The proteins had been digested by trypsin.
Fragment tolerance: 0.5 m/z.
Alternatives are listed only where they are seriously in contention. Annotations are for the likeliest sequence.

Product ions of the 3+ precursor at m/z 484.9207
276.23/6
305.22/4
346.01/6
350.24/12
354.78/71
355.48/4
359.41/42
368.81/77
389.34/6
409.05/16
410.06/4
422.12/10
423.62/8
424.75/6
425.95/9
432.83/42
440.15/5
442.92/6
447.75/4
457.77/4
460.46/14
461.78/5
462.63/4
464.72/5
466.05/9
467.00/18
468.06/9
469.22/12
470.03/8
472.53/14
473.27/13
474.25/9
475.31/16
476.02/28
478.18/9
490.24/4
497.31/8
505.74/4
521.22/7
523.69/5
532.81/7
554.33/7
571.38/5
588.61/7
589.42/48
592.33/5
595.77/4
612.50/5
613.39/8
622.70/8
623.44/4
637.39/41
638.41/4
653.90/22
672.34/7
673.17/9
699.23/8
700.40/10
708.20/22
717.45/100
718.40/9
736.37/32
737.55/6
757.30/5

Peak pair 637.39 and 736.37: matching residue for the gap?
The spacing comes out at 98.98. That corresponds to valine (V), residue mass 99.07.

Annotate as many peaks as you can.
y2 +EK at 276.23, y3 +I at 389.34, y4 +A at 460.46, y5 +E at 589.42, y6 +Q at 717.45, y6(2+) at 359.41, y7(2+) +V at 409.05, y10(2+) +FDF at 613.39, b4 at 490.24, b5 +F at 637.39, b6 +V at 736.37, b6(2+) at 368.81, b7(2+) +Q at 432.83, b8(2+) +E at 497.31, b9(2+) +A at 532.81, b11(2+) +IE at 653.90, y5-H2O at 571.38, y6-NH3 at 700.40, b5 isotope at 638.41, y6 isotope at 718.40, b6 isotope at 737.55

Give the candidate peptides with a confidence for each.
ARFDFVQEAIEK (0.99)

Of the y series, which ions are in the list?
y2, y3, y4, y5, y6, y7 and y10.

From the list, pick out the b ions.
b4, b5, b6, b7, b8, b9 and b11.

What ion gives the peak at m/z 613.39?
For m/z 613.39, the assignment is y10(2+): the last 10 residues (FDFVQEAIEK), charge 2+.